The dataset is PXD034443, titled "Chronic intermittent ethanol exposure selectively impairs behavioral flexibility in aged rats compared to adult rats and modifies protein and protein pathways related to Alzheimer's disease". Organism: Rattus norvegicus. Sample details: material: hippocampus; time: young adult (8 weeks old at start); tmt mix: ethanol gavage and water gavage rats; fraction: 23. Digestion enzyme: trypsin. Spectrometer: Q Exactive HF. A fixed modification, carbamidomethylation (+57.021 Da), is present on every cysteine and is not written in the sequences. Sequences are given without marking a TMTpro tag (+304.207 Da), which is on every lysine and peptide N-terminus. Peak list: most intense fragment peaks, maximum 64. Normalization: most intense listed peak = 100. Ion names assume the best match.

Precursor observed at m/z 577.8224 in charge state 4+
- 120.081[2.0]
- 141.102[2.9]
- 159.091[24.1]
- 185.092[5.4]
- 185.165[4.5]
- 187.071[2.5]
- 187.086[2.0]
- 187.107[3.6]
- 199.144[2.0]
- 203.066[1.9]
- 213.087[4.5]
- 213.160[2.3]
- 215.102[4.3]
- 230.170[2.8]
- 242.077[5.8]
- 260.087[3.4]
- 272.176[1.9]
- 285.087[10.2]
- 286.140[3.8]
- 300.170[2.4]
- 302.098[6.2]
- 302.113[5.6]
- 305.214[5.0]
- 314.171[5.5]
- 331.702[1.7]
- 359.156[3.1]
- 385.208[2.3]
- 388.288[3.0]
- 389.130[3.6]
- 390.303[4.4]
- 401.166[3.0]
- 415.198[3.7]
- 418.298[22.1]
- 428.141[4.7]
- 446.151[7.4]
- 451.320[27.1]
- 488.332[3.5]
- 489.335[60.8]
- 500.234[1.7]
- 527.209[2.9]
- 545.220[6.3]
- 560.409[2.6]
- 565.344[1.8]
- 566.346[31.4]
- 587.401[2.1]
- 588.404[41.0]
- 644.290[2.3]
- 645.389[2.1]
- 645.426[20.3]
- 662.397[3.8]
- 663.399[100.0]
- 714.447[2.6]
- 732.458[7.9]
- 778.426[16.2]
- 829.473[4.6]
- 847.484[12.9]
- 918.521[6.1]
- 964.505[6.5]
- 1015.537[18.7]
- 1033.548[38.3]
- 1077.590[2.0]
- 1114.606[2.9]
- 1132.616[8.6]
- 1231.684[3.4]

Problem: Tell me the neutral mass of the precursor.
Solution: Subtract 1.00728 from the m/z and multiply the result by 4: 2307.260 Da.

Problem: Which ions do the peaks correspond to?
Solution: [(663.399, "y3"), (489.335, "b2"), (588.404, "b3"), (1033.548, "b8"), (566.346, "y2"), (451.320, "y1"), (159.091, "imm(W)"), (418.298, "b1"), (645.426, "b4"), (1015.537, "b8-H2O"), (778.426, "y4"), (847.484, "b6"), (1132.616, "b9"), (732.458, "b5"), (964.505, "y5"), (302.098, "int(DAD)"), (918.521, "b7"), (242.077, "int(GSD-H2O)"), (302.113, "int(WD)"), (314.171, "int(DVV)"), (185.092, "int(DP-CO)"), (305.214, "cleaved tag"), (829.473, "b6-H2O"), (185.165, "int(VI-CO)"), (213.087, "int(DP)"), (390.303, "a1"), (215.102, "int(DV)"), (286.140, "int(ADV)"), (415.198, "int(IWD)"), (389.130, "int(SDAD)"), (187.107, "int(DV-CO)"), (1231.684, "b10"), (260.087, "int(GSD)"), (359.156, "int(VGSD)"), (401.166, "int(DADV)"), (1114.606, "b9-H2O"), (560.409, "a3"), (714.447, "b5-H2O"), (187.071, "int(DA)"), (300.170, "int(IW)"), (213.160, "int(VI)"), (385.208, "int(ADVV)"), (645.389, "y3-H2O"), (1077.590, "y6"), (199.144, "int(VV)"), (203.066, "int(SD)"), (272.176, "int(IW-CO)")]

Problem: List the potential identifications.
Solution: IAVGSDADVVIWDPDK (almost certain)

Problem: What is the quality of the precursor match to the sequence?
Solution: The error is -0.1 ppm, given a calculated m/z of 577.8225.